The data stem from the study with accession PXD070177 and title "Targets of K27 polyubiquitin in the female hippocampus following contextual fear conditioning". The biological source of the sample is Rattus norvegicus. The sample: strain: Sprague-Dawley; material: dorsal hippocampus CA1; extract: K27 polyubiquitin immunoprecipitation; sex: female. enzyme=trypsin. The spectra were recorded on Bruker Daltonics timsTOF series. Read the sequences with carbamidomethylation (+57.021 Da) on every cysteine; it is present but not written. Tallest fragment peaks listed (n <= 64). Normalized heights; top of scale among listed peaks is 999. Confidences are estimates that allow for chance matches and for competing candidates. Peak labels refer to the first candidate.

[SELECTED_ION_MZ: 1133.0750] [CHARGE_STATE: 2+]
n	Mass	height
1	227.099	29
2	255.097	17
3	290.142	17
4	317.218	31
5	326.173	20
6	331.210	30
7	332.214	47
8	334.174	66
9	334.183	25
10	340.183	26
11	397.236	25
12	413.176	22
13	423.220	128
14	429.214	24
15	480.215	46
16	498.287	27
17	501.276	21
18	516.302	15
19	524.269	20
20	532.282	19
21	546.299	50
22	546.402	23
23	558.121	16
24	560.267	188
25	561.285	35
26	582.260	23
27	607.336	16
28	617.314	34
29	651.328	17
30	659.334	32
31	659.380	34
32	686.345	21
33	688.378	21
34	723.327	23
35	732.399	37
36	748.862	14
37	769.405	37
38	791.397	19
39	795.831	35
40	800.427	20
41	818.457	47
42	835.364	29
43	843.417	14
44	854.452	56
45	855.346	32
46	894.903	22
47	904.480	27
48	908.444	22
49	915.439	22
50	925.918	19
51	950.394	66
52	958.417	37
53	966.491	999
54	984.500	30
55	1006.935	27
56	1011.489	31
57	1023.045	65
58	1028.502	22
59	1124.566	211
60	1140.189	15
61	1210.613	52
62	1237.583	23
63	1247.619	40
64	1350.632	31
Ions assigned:
ion	m/z
y3	331.210
b3	334.174
int LPE	340.183
int PEPV	423.220
int PVTVT	498.287
int PEPVT	524.269
y5	546.299
b5	560.267
y6	659.380
y8-NH3	800.427
y9	904.480
y18++	966.491
y19++	1023.045
prec-NH3++	1124.566
b11	1247.619
Potential peptides:
1. GYLPEPVTVTW(+3.99)NSGTLTNGVR - 0.25
Precursor neutral mass: 2264.135 Da